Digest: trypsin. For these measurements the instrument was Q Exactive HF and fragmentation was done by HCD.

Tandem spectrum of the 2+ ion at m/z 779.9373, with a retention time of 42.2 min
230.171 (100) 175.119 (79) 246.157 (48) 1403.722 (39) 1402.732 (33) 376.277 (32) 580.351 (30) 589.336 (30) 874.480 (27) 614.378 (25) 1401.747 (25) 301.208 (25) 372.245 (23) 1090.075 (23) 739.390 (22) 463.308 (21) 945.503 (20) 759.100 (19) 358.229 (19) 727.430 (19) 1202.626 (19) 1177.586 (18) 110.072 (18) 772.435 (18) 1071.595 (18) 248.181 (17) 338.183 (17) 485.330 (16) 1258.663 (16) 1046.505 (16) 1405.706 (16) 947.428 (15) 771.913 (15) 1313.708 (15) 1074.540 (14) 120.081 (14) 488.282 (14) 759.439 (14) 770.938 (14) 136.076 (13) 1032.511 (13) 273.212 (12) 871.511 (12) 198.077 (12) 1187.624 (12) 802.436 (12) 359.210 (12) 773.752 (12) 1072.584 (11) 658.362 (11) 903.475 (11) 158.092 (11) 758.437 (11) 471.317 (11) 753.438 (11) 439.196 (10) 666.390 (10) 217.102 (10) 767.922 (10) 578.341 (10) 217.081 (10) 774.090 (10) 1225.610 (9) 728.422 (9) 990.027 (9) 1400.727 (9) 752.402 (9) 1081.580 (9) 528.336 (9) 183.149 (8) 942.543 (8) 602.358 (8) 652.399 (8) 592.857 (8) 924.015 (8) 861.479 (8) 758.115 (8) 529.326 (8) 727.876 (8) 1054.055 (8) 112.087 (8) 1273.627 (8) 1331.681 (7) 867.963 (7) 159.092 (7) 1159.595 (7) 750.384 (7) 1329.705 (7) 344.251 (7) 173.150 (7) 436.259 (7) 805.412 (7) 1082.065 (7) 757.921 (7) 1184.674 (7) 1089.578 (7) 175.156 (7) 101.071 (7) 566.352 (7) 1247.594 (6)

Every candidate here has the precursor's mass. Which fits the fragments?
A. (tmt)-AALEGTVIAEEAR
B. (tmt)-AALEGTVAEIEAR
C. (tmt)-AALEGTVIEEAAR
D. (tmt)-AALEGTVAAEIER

The answer is B. In terms of matched b and y ions, the counts are 14 for A, 17 for B, 13 for C and 12 for D.

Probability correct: 99%
Matched peaks:
- cleaved tag, 230.171
- y1, 175.119
- y2, 246.157
- b4, 614.378
- b1, 301.208
- b2, 372.245
- y9, 945.503
- b6, 772.435
- b9, 1071.595
- b3, 485.330
- y12, 1258.663
- b11, 1313.708
- y10, 1074.540
- y4, 488.282
- parent-H2O(2+), 770.938
- a1, 273.212
- b7, 871.511
- y11, 1187.624
- y1-NH3, 158.092
- b8, 942.543
- immonium R-NH3, 112.087
- a2, 344.251
- b10, 1184.674
Probably mixed in: (tmt)-EGIEC(cam)EVINLR (2+, m/z 780.92): b4 658.362, y7 903.475, y8 1032.511, b7 1046.505, b8 1159.595, y10 1202.626, b9 1273.627